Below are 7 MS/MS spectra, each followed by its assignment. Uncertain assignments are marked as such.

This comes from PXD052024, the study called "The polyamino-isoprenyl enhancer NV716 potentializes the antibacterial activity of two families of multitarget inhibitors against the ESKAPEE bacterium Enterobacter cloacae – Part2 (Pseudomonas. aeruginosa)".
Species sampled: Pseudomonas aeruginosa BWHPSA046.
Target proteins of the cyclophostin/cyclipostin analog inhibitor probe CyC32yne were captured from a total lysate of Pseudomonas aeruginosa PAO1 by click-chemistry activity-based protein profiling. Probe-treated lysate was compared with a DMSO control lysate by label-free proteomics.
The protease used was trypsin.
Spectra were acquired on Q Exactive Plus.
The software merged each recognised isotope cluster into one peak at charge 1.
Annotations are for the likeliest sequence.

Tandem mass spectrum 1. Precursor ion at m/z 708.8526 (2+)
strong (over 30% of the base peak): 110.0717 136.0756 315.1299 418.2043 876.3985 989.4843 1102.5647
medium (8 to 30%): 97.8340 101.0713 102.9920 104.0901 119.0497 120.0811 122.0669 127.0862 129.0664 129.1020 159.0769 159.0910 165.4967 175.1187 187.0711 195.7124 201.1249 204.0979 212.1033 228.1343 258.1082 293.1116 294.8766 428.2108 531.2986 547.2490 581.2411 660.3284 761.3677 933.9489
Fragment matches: 175.1187 is y1 +R | 418.2043 is y3 +GE(cam) | 547.2490 is y4 +E | 660.3284 is y5 +L | 761.3677 is y6 +T | 876.3985 is y7 +D | 989.4843 is y8 +L | 1102.5647 is y9 +L | 187.0711 is b2 +DA | 315.1299 is b3 +Q | 428.2108 is b4 +L | 159.0769 is a2 | 101.0713 is imm(Q)
Sequence: DAQLLDTLEGE(cam)R, favoured, 70%; something unlisted, outside chance, 30%

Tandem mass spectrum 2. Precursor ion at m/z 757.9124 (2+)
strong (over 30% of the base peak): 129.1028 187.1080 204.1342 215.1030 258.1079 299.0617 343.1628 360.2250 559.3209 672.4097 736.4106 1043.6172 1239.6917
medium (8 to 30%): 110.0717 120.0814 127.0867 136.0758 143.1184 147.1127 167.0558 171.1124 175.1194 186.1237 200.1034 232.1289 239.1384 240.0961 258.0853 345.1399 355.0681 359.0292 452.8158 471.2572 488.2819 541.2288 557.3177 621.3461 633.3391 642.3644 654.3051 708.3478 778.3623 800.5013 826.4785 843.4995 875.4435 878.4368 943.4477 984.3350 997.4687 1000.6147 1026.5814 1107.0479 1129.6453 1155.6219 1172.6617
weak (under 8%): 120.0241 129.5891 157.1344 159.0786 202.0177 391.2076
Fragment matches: 147.1127 is y1 +K | 204.1342 is y2 +G | 360.2250 is y4 +GV | 488.2819 is y5 +Q | 559.3209 is y6 +A | 672.4097 is y7 +L | 843.4995 is y8 +K(carb) | 1043.6172 is y10 +SL | 1172.6617 is y11 +E | 215.1030 is b2 +DV | 343.1628 is b3 +Q | 129.1028 is y1-H2O | 186.1237 is y2-H2O | 471.2572 is y5-NH3 | 826.4785 is y8-NH3 | 1026.5814 is y10-NH3 | 541.2288 is b5-H2O | 654.3051 is b6-H2O | 187.1080 is a2 | 200.1034 is int. AQ | 240.0961 is int. QE-H2O | 258.1079 is int. QE | 345.1399 is int. QES
Sequence: DVQESLK(carb)LAQGVGK, probable, 90%
Formula: C64H111N19O23
Explained intensity: 56%
Bond coverage: 10 of 13
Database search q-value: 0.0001
Protein match: Transcriptional regulatory protein AlgP (algP, P15276)

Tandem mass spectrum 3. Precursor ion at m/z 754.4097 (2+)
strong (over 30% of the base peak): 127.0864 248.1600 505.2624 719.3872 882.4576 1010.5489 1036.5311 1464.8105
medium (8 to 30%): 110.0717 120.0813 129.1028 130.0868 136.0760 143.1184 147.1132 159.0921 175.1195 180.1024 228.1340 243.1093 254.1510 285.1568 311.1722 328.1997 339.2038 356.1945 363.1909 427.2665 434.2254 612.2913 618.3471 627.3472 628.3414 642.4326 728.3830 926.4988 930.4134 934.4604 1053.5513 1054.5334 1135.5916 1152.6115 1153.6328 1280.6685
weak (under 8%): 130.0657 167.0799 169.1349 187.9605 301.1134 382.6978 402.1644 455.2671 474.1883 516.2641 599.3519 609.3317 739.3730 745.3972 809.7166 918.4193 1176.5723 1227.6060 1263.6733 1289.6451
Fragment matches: 147.1132 is y1 +K | 248.1600 is y2 +T | 363.1909 is y3 +D | 434.2254 is y4 +A | 505.2624 is y5 +A | 618.3471 is y6 +L | 719.3872 is y7 +T | 882.4576 is y8 +Y | 1053.5513 is y9 +K(carb) | 1152.6115 is y10 +V | 1280.6685 is y12 +GA | 228.1340 is b3 +GGI | 285.1568 is b4 +G | 356.1945 is b5 +A | 455.2671 is b6 +V | 129.1028 is y1-H2O | 130.0868 is y1-NH3 | 1036.5311 is y9-NH3 | 1135.5916 is y10-NH3 | 1263.6733 is y12-NH3 | 609.3317 is b7-NH3 | 328.1997 is a5 | 427.2665 is a6 | 745.3972 is p-H2O++ | 136.0760 is imm(Y)
Sequence: GGIGAVK(carb)YTLAADTK, probable, 90%
Formula: C66H110N18O22
Explained intensity: 54%
Bond coverage: 12 of 14
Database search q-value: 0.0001
Protein match: Thioredoxin peroxidase (tsaA_2, A0A071LCV2)

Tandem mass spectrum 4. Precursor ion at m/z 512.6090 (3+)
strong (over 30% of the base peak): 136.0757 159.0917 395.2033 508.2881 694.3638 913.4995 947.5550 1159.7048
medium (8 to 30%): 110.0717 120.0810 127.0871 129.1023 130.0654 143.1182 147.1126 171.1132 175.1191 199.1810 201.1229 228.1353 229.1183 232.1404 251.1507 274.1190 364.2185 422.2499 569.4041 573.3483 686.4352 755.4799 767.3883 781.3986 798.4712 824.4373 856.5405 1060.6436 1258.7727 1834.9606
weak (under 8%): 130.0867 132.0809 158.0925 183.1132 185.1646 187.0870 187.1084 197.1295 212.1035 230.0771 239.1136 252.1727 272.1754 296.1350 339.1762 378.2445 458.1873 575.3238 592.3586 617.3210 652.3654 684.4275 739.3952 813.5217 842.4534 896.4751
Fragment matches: 175.1191 is y1 +R | 232.1404 is y2 +G | 395.2033 is y3 +Y | 508.2881 is y4 +L | 694.3638 is y5 +W | 781.3986 is y6 +S | 422.2499 is b3 +IK(carb)H | 592.3586 is b5 +LG | 842.4534 is b7 +YS | 158.0925 is y1-NH3 | 339.1762 is y5-NH3++ | 824.4373 is b7-H2O | 143.1182 is int. LG-CO | 171.1132 is int. LG | 251.1507 is int. HL | 274.1190 is int. SW | 110.0717 is imm(H) | 136.0757 is imm(Y) | 159.0917 is imm(W)
Sequence: IK(carb)HLGYSWLYGR, probable, 85%; something unlisted, outside chance, 15%
Formula: C73H106N20O17
Explained intensity: 48%
Bond coverage: 8 of 11
Protein match: UPF0312 protein PA0423 (PA0423, Q9I690)

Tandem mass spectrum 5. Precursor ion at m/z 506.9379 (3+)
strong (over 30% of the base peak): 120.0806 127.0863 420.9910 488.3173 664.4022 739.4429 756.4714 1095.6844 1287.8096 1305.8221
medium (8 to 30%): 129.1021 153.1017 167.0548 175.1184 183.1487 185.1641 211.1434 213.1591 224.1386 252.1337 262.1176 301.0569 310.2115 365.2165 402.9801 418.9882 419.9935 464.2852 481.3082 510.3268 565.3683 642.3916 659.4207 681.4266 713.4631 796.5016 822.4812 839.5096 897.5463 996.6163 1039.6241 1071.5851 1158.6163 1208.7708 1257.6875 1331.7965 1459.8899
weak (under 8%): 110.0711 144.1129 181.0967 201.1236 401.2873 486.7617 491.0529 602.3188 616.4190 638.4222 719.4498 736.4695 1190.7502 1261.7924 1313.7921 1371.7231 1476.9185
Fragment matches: 175.1184 is y1 +R | 252.1337 is y4++ +N(deam)GR | 486.7617 is y8++ | 1071.5851 is y9 +V | 1158.6163 is y10 +S | 1257.6875 is y11 +V | 1371.7231 is y12 +N | 262.1176 is b2 +FN | 120.0806 is imm(F)
Sequence: FNVSVIVEQN(deam)GRR, uncertain, 60%; something unlisted, uncertain, 40%

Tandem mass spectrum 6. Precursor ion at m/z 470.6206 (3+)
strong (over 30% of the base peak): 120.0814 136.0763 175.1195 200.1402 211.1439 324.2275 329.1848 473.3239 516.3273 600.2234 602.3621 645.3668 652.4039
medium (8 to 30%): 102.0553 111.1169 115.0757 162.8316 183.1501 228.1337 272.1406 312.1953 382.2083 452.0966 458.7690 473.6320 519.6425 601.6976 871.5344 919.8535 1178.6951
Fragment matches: 175.1195 is y1 +R | 516.3273 is y4 +GLK(carb) | 645.3668 is y5 +E | 871.5344 is y7 +LI | 228.1337 is b2 +NI | 329.1848 is b3 +T | 652.4039 is b6 +PIL | 200.1402 is a2 | 183.1501 is int. PI-CO | 211.1439 is int. PI | 324.2275 is int. PIL | 102.0553 is imm(E)
Sequence: NITPILIEGLK(carb)R, probable, 90%
Formula: C63H112N18O18
Explained intensity: 55%
Bond coverage: 7 of 11
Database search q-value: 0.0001
Protein match: Glutamine--fructose-6-phosphate aminotransferase [isomerizing] (glmS, Q9HT25)

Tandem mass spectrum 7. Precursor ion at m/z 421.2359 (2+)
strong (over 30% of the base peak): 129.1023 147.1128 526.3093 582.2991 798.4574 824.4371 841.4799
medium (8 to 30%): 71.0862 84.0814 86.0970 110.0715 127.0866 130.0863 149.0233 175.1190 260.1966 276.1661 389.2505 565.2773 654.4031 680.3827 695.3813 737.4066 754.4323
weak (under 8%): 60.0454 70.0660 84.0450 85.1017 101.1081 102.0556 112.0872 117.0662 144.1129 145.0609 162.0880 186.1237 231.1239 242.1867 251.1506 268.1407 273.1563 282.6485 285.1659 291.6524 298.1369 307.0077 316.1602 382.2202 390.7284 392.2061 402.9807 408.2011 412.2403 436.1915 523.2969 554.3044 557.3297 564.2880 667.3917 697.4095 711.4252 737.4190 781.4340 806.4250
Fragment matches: 175.1190 is y1 +R | 276.1661 is y2 +T | 389.2505 is y3 +L | 526.3093 is y4 +H | 697.4095 is y5 +K(carb) | 754.4323 is y6 +G | 145.0609 is b2 +SG | 316.1602 is b3 +K(carb) | 680.3827 is y5-NH3 | 737.4066 is y6-NH3 | 436.1915 is b4-NH3 | 60.0454 is a1 | 117.0662 is a2 | 523.2969 is int. K(carb)HLT | 86.0970 is imm(L/I) | 110.0715 is imm(H) | 112.0872 is imm(R-NH3)
Sequence: SGK(carb)HLTR, probable, 90%
Formula: C34H60N14O11
Explained intensity: 29%
Bond coverage: 6 of 6
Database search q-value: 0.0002
Protein match: CysB (cysB, O05926)